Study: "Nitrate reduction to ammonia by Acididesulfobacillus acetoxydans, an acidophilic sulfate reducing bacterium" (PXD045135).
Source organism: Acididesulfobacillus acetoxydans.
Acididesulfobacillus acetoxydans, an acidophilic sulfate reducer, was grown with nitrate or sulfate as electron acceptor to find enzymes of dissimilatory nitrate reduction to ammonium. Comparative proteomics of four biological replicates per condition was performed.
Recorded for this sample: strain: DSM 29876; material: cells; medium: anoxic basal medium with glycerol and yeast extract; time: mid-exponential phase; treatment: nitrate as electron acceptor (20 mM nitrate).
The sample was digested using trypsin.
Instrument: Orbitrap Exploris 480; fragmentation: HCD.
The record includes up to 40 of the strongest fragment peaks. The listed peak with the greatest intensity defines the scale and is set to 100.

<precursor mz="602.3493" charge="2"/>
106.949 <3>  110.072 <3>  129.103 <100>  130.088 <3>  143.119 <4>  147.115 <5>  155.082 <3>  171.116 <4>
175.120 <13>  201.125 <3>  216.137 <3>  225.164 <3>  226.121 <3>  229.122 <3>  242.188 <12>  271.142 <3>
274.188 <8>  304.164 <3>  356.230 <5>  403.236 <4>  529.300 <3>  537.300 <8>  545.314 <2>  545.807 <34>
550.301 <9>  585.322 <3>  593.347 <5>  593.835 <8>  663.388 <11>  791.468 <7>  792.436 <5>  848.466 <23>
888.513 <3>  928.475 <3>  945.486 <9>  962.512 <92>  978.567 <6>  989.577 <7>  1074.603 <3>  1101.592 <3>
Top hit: IKNGQLFVER
Probability correct: 99%
Mods: none
Molecular formula: C54H90N16O15
Calculated monoisotopic mass: 1202.6772 Da
Backbone bonds with an ion: 8 of 9
Protein's organism: Acididesulfobacillus acetoxydans
Observed mass: 1202.684 Da
Residues the ladder does not order: G4-Q5
Annotated peaks: 962.512 [y8] | 545.807 [y9²⁺] | 848.466 [y7] | 175.120 [y1] | 242.188 [b2] | 663.388 [y5] | 945.486 [y8-NH3] | 550.301 [y4] | 593.835 [parent-NH3²⁺] | 593.347 [parent-H2O²⁺] | 356.230 [b3] | 403.236 [y3] | 201.125 [VE-CO internal] | 304.164 [y2] | 229.122 [VE internal] | 225.164 [b2-NH3]